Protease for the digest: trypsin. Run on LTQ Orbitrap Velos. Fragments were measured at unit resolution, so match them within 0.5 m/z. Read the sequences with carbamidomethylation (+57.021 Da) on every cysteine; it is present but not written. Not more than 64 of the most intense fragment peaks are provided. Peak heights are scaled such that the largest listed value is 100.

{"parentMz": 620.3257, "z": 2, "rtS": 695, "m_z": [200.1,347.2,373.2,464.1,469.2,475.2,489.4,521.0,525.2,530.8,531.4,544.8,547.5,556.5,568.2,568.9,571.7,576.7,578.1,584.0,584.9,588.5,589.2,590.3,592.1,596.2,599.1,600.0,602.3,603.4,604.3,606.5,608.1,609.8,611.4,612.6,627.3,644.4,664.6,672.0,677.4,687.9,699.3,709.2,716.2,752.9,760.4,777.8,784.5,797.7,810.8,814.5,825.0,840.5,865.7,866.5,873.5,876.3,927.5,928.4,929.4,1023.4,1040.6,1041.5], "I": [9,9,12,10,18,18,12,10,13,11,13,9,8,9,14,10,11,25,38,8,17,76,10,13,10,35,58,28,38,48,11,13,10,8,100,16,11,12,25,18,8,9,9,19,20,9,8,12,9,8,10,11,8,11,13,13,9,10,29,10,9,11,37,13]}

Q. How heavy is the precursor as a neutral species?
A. 1238.637 Da, found by subtracting 1.00728 from the m/z and multiplying the difference by 2.

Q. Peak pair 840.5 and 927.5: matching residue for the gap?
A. The distance between the peaks is 87.0, which fits the residue mass of serine (S), 87.0.

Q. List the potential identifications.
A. AKLSMINTM[Oxidation]SK (0.99)

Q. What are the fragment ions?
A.
ion	m/z
precursor-H2O²⁺	611.4
y9	1040.6
y5	596.2
y8	927.5
y6	709.2
y10²⁺	584.9
y9 13C	1041.5
b5	531.4
b6	644.4
y7	840.5
y9²⁺	521.0
y8 13C	928.4
b2	200.1
b10²⁺	547.5

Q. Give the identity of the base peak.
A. Ion precursor-H2O²⁺ is the peak at m/z 611.4: the whole peptide after loss of water.

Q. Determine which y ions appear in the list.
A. y5, y6, y7, y8, y9 and y10.

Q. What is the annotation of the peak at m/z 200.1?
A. m/z 200.1: b2, the first 2 residues (AK), charge 1+.

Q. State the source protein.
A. Endophilin-A1 (Sh3gl2, O35179), residues 66 to 76.